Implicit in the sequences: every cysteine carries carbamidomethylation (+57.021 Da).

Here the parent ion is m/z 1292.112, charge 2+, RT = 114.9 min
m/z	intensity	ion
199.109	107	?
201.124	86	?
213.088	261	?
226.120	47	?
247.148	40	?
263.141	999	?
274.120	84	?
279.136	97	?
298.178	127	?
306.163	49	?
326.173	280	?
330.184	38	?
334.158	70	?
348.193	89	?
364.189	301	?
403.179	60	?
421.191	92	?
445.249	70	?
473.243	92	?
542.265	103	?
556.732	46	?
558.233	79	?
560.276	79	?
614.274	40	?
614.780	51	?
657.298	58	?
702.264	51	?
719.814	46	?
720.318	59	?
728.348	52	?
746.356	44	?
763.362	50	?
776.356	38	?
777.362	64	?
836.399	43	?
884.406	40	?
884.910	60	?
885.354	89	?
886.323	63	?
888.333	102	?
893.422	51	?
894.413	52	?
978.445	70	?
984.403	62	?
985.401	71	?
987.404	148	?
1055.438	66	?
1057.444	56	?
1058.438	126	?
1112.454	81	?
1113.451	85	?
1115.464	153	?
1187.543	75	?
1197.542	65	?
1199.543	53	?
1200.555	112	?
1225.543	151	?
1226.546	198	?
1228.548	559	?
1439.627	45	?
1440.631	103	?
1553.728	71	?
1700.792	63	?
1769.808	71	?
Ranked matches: unidentified
Precursor neutral mass: 2582.209 Da

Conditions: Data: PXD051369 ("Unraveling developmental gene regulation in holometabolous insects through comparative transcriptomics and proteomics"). Organism: Bombyx mori. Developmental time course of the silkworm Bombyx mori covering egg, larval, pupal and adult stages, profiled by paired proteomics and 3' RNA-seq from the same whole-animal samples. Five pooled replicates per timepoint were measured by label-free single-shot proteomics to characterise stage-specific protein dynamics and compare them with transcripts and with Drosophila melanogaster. Sample conditions: material: whole animal; time: egg, freshly laid (white); stage: egg. Proteolysis was carried out with trypsin. The spectra come from Orbitrap Exploris 480, and fragmentation was by HCD.